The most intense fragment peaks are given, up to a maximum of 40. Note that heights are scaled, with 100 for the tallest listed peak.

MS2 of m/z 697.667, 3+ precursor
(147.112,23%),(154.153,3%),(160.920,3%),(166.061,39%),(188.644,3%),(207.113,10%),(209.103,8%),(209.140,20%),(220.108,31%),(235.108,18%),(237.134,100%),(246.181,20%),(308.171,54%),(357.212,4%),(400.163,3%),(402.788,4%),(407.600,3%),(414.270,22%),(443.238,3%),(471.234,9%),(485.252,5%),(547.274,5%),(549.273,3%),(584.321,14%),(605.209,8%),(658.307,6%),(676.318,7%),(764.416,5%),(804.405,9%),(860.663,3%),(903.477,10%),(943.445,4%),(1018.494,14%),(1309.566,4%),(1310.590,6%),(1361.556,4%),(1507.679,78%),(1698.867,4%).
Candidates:
- VHAYLPTC(+57.02)MDVKEGDEVK (0.99)
Share of listed intensity explained: 76%
Species: Nitrososphaera viennensis
Observed mass: 2089.979 Da
What each peak is:
  147.112 y1+
  207.113 int AY-CO
  209.103 int HA
  209.140 a2+
  235.108 int AY
  237.134 b2+
  246.181 y2+
  308.171 b3+
  357.212 y3-H2O+
  443.238 y8-H2O++
  471.234 b4+
  485.252 int HAYL
  547.274 y5+
  584.321 b5+
  605.209 int PTC(+57.02)MD
  658.307 y6-H2O+
  676.318 y6+
  764.416 b7-H2O+
  804.405 y7+
  903.477 y8+
  1018.494 y9+
  1309.566 y11+
  1507.679 y13+

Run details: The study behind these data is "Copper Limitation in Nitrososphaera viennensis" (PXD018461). Species of origin: Nitrososphaera viennensis EN76. The sample: strain: EN76; material: cells; treatment: copper limitation (TETA chelator); time: 13 days; extract: TRIzol protein extract. Digested with trypsin. Spectra were acquired on Q Exactive Plus. The software merged each recognised isotope cluster into one peak at charge 1.